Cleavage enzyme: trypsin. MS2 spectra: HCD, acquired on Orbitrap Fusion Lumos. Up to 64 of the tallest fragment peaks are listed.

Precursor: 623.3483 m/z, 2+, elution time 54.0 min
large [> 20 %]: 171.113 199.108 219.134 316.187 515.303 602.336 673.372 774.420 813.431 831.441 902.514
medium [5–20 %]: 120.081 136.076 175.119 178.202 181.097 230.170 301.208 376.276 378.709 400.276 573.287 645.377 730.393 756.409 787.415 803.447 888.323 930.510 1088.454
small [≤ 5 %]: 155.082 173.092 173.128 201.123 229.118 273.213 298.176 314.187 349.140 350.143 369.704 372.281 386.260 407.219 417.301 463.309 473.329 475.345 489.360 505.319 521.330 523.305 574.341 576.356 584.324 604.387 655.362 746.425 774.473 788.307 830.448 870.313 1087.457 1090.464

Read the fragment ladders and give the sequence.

The uncharged mass of the precursor at m/z 623.3483 (2+) is 1244.682 Da.

b-ion ladder, read starting at the N-terminus, from a single proton (1.007):
b1 301.208: +300.201 = A with the terminal +229.16
b2 400.276: +99.068 = V
b3 515.303: +115.027 = maybe D
b4 602.336: +87.033 = S
b5 673.372: +71.036 = A
b6 774.420: +101.048 = T
b7 831.441: +57.021 = G
b8 930.510: +99.069 = V
Last b ion to MH+ minus water: 297.17 = residues not identified by this step

Combined: (+229.16)-AV[115.027]SATGV[297.17]. These steps give only the mass of each gap.

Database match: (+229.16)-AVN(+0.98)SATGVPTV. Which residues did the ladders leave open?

N(+0.98) accounts for the 115.027 gap (calc. 115.027).
PTV accounts for the 297.17 gap (calc. 297.169).
The whole peptide comes to 1244.682 Da, against 1244.682 measured.

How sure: 0.99
Interpreted peaks: y2+ at 219.13, y3+ at 316.19, b1+ at 301.21, b2+ at 400.28, b3+ at 515.30, b4+ at 602.34, b5+ at 673.37, b6+ at 774.42, b7+ at 831.44, b8+ at 930.51, y2-H2O+ at 201.12, y3-H2O+ at 298.18, b4-H2O+ at 584.32, b5-H2O+ at 655.36, b6-H2O+ at 756.41, b7-H2O+ at 813.43, a1+ at 273.21, a2+ at 372.28, a4+ at 574.34, a5+ at 645.38, a6+ at 746.43, a7+ at 803.45, a8+ at 902.51, internal AT-H2O at 155.08, internal PT-CO at 171.11, internal AT at 173.09, internal PT-H2O at 181.10, internal PT at 199.11, cleaved tag at 230.17